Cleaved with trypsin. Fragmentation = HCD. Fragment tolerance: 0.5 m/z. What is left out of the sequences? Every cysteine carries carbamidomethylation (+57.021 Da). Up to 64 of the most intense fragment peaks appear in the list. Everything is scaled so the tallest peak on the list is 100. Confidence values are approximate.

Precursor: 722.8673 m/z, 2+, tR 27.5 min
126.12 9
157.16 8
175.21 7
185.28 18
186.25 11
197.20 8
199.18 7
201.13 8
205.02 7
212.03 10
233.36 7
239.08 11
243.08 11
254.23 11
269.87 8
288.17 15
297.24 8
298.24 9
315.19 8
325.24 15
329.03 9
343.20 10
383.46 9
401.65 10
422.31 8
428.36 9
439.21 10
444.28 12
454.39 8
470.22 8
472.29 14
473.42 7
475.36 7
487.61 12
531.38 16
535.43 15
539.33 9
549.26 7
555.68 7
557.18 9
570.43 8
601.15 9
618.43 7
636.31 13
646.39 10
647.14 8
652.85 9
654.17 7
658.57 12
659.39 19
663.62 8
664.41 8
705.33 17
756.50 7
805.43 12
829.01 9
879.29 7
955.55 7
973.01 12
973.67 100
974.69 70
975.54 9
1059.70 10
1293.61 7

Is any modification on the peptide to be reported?
No, none to report.

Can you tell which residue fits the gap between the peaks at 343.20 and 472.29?
Gap 129.09: glutamate (E), residue mass 129.04.

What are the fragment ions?
973.67: y10 | 974.69: y10 iso1 | 185.28: b2 | 535.43: y5 | 325.24: b4-H2O | 472.29: b5 | 487.61: y10^2+ | 444.28: a5 | 805.43: y8 | 254.23: b3-H2O | 343.20: b4 | 646.39: y6-NH3 | 201.13: y2-NH3 | 157.16: a2 | 454.39: b5-H2O | 315.19: a4 | 955.55: y10-H2O

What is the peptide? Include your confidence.
  LASAEPAAAQSTEAK, 0.99

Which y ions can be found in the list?
y5, y8 and y10.

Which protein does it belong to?
dTDP-glucose 4,6-dehydratase (DR_A0041, Q9RZB3), residues 348 to 362.

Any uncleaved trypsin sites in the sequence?
Zero.

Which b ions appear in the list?
b2, b4 and b5.